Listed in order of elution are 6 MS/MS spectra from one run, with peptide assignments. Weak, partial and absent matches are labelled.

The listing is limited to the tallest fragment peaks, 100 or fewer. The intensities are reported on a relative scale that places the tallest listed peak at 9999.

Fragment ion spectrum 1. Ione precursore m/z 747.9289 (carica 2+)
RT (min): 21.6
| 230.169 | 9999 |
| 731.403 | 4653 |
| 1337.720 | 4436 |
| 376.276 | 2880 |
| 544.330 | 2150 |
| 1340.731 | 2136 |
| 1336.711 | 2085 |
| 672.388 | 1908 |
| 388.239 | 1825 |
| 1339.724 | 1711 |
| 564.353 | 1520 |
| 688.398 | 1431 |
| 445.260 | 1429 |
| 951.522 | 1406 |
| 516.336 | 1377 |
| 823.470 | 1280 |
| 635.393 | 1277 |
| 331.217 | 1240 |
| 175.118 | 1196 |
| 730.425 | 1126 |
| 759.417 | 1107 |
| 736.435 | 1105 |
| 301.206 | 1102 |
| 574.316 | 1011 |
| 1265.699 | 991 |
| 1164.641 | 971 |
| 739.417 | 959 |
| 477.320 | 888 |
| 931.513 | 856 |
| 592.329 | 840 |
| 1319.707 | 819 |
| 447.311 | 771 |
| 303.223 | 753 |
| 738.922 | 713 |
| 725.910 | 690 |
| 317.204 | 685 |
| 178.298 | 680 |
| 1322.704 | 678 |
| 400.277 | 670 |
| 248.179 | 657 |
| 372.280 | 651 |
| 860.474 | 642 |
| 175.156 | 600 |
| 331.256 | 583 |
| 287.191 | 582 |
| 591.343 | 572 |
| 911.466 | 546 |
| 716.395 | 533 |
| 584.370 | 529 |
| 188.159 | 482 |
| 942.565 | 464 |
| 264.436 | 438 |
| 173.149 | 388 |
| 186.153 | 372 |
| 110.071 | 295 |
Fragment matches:
m/z 376.276: y1
m/z 736.435: y4
m/z 823.470: y5
m/z 951.522: y6
m/z 287.191: b1
m/z 388.239: b2
m/z 544.330: b3
m/z 672.388: b4
m/z 759.417: b5
m/z 516.336: a3
m/z 738.922: prec-H2O++
m/z 739.417: prec-NH3++
m/z 230.169: intact tag
Matches: {"(tmt)-GTRQSC(cam)LSK(tmt)": "60%", "another sequence or form": "40%"}

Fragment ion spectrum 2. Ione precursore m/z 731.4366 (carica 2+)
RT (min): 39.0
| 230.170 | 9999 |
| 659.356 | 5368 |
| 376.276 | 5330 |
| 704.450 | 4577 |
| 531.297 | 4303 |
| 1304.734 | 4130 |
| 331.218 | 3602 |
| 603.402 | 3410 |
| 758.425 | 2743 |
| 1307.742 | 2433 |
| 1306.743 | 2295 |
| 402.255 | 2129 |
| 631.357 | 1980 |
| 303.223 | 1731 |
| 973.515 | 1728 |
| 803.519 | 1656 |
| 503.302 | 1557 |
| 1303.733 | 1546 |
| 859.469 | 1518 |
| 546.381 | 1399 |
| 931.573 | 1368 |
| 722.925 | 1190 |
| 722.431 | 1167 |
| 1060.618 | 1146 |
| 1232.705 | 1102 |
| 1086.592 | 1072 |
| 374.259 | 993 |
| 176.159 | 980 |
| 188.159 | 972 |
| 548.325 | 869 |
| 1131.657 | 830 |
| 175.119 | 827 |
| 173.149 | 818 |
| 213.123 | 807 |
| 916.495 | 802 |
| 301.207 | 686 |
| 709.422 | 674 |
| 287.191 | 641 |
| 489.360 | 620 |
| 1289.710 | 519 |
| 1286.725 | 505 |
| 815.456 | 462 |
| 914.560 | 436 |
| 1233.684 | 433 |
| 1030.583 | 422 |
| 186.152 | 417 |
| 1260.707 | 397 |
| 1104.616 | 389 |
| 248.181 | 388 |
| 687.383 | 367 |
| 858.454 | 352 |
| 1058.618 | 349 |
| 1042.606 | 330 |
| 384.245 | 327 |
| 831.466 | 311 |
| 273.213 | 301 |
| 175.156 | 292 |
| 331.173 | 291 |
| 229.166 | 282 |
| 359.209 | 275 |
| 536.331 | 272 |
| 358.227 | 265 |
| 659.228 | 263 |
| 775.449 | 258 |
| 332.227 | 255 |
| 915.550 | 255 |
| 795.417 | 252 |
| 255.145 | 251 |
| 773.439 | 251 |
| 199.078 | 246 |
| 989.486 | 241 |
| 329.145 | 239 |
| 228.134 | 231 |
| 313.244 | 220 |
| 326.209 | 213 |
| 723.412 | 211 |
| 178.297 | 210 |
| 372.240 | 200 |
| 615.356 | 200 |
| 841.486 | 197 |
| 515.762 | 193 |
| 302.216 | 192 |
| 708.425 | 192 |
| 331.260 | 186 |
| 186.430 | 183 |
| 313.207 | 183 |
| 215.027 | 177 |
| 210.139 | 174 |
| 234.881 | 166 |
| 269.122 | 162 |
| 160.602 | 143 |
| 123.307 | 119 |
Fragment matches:
m/z 376.276: y1
m/z 489.360: y2
m/z 603.402: y3
m/z 704.450: y4
m/z 803.519: y5
m/z 359.209: b1
m/z 659.356: b4
m/z 758.425: b5
m/z 859.469: b6
m/z 973.515: b7
m/z 1086.592: b8
m/z 331.218: a1
m/z 631.357: a4
m/z 722.431: prec-H2O++
m/z 722.925: prec-NH3++
m/z 230.170: intact tag
Matches: {"(tmt)-ESVNVTNLK(tmt)": "70%", "another sequence or form": "30%"}

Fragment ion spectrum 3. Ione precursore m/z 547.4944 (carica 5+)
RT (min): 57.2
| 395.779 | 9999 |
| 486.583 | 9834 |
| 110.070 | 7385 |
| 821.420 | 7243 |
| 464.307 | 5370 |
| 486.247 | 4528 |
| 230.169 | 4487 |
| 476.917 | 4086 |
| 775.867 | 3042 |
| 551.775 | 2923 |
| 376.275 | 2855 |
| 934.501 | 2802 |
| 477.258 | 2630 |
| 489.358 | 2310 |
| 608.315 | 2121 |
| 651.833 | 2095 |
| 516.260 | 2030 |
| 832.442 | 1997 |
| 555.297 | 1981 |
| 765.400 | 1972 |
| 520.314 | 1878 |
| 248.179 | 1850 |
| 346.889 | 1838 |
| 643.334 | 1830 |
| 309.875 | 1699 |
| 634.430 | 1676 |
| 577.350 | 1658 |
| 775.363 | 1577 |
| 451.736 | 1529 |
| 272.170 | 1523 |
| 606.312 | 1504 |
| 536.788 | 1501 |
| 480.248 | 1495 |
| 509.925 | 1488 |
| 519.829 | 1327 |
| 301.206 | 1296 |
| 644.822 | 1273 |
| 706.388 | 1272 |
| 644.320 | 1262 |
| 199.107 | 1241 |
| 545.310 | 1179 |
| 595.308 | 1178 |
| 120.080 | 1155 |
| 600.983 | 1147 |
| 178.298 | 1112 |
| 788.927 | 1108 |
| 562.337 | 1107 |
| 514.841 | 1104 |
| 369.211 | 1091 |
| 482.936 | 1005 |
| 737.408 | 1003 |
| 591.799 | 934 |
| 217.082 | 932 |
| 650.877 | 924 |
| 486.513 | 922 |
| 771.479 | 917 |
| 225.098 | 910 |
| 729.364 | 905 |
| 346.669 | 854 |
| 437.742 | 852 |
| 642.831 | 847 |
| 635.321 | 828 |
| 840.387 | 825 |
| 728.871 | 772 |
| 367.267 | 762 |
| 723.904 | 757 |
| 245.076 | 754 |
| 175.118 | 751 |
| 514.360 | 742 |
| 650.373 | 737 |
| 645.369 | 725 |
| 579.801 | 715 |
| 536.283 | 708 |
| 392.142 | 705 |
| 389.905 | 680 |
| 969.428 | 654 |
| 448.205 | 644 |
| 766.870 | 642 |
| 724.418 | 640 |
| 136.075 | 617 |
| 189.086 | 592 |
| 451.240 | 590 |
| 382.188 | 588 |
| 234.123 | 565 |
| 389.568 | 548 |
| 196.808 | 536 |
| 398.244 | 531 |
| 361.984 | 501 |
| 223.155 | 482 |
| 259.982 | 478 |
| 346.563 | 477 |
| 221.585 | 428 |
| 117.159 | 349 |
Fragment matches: none made
Matches: not identified

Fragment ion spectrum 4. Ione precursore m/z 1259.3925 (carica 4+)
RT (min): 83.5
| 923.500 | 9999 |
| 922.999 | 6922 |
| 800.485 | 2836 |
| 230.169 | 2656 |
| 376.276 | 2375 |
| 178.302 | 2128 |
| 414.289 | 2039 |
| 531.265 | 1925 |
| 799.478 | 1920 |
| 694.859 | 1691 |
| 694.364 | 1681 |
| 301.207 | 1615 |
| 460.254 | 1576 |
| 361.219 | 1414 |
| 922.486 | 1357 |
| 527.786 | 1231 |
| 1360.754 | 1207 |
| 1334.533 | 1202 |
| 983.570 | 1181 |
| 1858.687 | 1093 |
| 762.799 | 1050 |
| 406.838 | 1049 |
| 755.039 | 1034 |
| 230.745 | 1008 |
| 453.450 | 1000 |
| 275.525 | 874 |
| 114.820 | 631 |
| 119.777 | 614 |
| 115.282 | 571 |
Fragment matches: none made
Matches: not identified

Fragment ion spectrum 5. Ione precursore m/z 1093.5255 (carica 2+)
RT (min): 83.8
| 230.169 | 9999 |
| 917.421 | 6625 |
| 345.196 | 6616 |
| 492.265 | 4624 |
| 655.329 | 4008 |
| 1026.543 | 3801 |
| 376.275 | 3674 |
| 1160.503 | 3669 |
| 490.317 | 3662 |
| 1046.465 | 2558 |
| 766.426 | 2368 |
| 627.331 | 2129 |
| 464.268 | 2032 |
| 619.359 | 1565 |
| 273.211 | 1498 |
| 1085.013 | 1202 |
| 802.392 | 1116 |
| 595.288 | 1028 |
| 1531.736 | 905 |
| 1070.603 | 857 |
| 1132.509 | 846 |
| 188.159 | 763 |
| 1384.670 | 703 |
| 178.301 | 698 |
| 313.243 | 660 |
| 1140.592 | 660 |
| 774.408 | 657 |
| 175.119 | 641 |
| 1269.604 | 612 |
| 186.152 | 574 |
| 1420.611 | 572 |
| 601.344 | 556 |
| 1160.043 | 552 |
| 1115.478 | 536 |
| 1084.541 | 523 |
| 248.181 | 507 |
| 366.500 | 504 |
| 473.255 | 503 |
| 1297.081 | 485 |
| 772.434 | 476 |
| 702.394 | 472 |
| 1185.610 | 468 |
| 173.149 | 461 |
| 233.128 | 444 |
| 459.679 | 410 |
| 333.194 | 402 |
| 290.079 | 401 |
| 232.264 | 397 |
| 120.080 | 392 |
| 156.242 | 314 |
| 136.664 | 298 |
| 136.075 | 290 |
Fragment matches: none made
Matches: not identified

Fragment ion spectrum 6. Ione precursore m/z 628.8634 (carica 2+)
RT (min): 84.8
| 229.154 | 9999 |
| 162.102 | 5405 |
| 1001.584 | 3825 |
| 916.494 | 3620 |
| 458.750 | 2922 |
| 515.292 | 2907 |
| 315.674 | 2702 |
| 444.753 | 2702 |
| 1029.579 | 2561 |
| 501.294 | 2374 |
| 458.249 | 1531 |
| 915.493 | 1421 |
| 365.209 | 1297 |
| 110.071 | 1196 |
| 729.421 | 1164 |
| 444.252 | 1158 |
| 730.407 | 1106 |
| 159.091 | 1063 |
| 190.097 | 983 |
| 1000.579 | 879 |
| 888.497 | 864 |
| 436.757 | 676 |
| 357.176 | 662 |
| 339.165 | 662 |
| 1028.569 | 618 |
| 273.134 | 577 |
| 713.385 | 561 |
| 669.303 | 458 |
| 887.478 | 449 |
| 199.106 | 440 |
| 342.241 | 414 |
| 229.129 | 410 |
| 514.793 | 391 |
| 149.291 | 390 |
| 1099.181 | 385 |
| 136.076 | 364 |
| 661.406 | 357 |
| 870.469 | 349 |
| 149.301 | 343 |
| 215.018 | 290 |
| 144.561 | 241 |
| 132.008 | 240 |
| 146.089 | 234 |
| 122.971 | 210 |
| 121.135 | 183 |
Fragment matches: none made
Matches: none found

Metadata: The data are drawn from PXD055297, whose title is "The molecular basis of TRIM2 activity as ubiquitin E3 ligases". The study covers Homo sapiens and Mus musculus. Conditions of this sample: method: TMT isobaric labelling, high pH reversed-phase fractionation, nanoLC-MS/MS DDA; fraction: fraction 11. Digest: trypsin. These are HCD spectra.